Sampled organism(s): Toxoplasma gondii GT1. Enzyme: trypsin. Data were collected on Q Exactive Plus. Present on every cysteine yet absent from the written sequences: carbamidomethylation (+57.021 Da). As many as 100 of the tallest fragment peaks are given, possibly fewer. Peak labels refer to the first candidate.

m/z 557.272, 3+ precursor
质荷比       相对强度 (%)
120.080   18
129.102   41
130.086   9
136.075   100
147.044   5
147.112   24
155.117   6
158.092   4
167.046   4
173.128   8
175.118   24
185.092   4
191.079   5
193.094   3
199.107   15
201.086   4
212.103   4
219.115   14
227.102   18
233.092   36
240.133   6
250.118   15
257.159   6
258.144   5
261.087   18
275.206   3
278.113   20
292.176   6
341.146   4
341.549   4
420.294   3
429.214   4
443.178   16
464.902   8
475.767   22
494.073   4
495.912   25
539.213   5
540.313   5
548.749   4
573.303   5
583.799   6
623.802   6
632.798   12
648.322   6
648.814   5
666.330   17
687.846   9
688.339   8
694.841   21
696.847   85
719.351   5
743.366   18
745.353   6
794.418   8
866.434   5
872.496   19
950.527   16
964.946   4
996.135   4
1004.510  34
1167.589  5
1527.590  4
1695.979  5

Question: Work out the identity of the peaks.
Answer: 147.112 y1+ +K, 666.330 y5+, 950.527 y7+ +KR, 475.767 y7++, 583.799 y9++ +TD, 648.322 y10++ +E, 696.847 y11++ +P, 464.902 y11+++, 278.113 b2+ +YN, 632.798 b10++, 129.102 y1-H2O+, 130.086 y1-NH3+, 257.159 y2-H2O+, 258.144 y2-NH3+, 687.846 y11-H2O++, 688.339 y11-NH3++, 745.353 y12-NH3++, 261.087 b2-NH3+, 250.118 a2+, 199.107 PE-CO internal, 212.103 NP internal, 227.102 PE internal, 341.146 NPE internal, 443.178 PETD internal, 136.075 immonium Y

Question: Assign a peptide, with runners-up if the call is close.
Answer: YNPETDKRPYMQK, probability 99%